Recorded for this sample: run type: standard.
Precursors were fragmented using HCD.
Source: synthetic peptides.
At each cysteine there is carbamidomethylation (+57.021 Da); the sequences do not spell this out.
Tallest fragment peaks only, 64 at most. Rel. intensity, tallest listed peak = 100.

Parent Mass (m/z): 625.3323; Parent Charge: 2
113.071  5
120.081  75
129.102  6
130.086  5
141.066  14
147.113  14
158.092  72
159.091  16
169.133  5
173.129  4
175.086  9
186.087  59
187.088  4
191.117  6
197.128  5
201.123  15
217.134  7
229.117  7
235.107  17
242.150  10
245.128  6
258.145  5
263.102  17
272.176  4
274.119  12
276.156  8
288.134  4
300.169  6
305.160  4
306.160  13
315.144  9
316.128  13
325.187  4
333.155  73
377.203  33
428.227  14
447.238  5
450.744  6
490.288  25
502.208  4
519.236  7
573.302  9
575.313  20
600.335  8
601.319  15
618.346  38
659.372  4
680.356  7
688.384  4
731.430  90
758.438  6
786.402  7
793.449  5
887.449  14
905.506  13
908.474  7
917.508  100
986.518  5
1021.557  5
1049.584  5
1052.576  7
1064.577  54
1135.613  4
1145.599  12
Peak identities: 147.11 [y(1) +K], 276.16 [y(2) +E], 377.20 [y(3) +T], 490.29 [y(4) +I], 618.35 [y(5) +Q], 731.43 [y(6) +L], 917.51 [y(7) +W], 1064.58 [y(8) +F], 1135.61 [y(9) +A], 186.09 [b(2) +NA], 333.16 [b(3) +F], 519.24 [b(4) +W], 129.10 [y(1)-H2O], 130.09 [y(1)-NH3], 258.15 [y(2)-H2O], 600.34 [y(5)-H2O], 601.32 [y(5)-NH3], 450.74 [y(7)-NH3++], 315.14 [b(3)-H2O], 316.13 [b(3)-NH3], 502.21 [b(4)-NH3], 158.09 [a(2)], 305.16 [a(3)], 242.15 [internal LQ], 272.18 [internal WL-CO], 300.17 [internal WL], 428.23 [internal WLQ], 447.24 [internal FWL], 120.08 [imm. F], 159.09 [imm. W], 187.09 [b(2) 13C]
Match: NAFWLQITEK - 99%
Modifications: none; Calculated mass: 1248.6503 Da; Cleavages seen: 9 of 9; Order taken from the database: none